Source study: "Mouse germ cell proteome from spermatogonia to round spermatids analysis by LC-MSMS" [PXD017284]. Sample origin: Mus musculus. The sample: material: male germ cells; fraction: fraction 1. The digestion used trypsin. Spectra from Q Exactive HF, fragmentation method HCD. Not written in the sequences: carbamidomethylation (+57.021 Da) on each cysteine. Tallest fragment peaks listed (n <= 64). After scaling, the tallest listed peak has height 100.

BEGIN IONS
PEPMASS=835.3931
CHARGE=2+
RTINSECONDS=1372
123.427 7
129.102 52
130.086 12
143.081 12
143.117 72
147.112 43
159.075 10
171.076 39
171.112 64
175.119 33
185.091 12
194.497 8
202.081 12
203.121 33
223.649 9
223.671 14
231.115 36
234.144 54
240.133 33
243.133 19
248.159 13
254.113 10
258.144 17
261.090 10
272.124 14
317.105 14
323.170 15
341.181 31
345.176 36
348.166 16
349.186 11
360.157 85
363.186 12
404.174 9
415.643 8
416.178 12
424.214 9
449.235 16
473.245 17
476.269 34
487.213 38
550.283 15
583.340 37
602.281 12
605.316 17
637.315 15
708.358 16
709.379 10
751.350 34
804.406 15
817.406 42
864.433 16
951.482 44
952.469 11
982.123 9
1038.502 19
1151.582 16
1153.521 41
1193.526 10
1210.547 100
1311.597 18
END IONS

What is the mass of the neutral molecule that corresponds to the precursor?
It is 1668.772 Da, since (m/z − 1.00728) × 2 gives that value.

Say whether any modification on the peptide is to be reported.
Yes, the peptide is modified: deamidation on N7.

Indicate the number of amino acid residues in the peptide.
Number of residues: 17.

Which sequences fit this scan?
GLSTTGN[Deamidated]SSLNSTSNTK, probability 98%

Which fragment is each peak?
y1 (147.112) | y2 (248.159) | y4 (449.235) | y5 (550.283) | y6 (637.315) | y7 (751.350) | y8 (864.433) | y9 (951.482) | y10 (1038.502) | y11 (1153.521) | y12 (1210.547) | y13 (1311.597) | b2 (171.112) | b3 (258.144) | y1-H2O (129.102) | y1-NH3 (130.086) | y3-NH3 (345.176) | y8-NH3++ (424.214) | y12-NH3 (1193.526) | b3-H2O (240.133) | b4-H2O (341.181) | a2 (143.117) | TG internal (159.075) | NS internal (202.081) | TSNT internal (404.174)

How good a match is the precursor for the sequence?
With a calculated m/z of 835.3974, the error comes to -5.1 ppm.